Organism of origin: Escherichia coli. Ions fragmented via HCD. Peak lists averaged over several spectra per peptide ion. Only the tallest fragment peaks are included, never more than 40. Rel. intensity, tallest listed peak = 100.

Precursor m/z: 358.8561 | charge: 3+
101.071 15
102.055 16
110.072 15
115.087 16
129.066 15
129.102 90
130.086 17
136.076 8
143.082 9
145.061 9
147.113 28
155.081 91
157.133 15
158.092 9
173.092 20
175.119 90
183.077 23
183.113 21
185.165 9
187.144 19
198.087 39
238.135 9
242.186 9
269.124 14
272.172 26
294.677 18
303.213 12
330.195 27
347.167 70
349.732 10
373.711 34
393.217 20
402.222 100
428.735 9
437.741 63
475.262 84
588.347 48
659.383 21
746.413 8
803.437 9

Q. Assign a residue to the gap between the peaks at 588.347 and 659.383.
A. Taking the difference yields 71.036, in agreement with alanine (A), residue mass 71.037.

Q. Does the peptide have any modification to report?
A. No, none to report.

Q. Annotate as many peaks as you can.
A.
* 175.119 = y1
* 347.167 = y3
* 475.262 = y4
* 238.135 = y4++
* 588.347 = y5
* 294.677 = y5++
* 659.383 = y6
* 330.195 = y6++
* 746.413 = y7
* 373.711 = y7++
* 803.437 = y8
* 402.222 = y8++
* 437.741 = y9++
* 158.092 = y1-NH3
* 428.735 = y9-H2O++
* 183.077 = b2-H2O
* 102.055 = a1
* 173.092 = a2
* 101.071 = int. AG-CO
* 115.087 = int. AA-CO
* 129.066 = int. AG
* 143.082 = int. AA
* 145.061 = int. GS
* 242.186 = int. LK

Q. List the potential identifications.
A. {"EAAGSALKGDR": "99%"}

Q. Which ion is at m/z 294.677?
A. The signal at m/z 294.677 is annotated y5++: the last 5 residues (LKGDR), charge 2+.

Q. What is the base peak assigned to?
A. It is y8++ at m/z 402.222: the last 8 residues (GSALKGDR), charge 2+.